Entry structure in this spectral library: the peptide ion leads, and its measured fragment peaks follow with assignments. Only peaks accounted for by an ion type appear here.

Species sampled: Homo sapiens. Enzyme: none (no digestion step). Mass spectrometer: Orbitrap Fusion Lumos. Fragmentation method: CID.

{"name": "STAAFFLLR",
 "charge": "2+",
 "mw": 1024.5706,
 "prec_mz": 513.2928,
 "peakList": [[548.356,1.00,"y4"],[695.428,0.93,"y5"],[837.500,0.92,"y7"],[313.155,0.64,"b4-H2O"],[288.203,0.56,"y2"],[766.466,0.52,"y6"],[478.229,0.38,"b5"],[242.114,0.33,"b3-H2O"],[401.287,0.32,"y3"],[331.162,0.30,"b4"],[460.219,0.22,"b5-H2O"],[738.384,0.10,"b7"],[625.303,0.09,"b6"]]}
ID confidence: 0.99

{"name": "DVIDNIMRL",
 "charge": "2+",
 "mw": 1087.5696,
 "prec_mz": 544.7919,
 "peakList": [[479.246,1.00,"b8²⁺"],[874.483,0.46,"y7"],[437.745,0.45,"y7²⁺"],[470.734,0.43,"b8-NH3²⁺"],[761.399,0.42,"y6"],[419.244,0.39,"y3"],[288.203,0.31,"y2"],[670.338,0.22,"b6"],[187.108,0.22,"a2"],[957.481,0.20,"b8"],[215.104,0.18,"b2"],[801.384,0.14,"b7"],[328.188,0.13,"b3"],[784.362,0.12,"b7-NH3"],[653.315,0.11,"b6-NH3"],[646.374,0.06,"y5"]]}
ID confidence: 0.99

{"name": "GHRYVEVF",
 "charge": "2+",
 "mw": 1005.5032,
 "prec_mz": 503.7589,
 "peakList": [[421.221,1.00,"b7²⁺"],[841.431,0.21,"b7"],[742.365,0.18,"b6"],[371.686,0.12,"b6²⁺"],[613.323,0.11,"b5"],[265.155,0.07,"y2"],[166.087,0.06,"y1"],[412.215,0.05,"b7-H2O²⁺"],[812.433,0.04,"y6"]]}
ID confidence: 0.98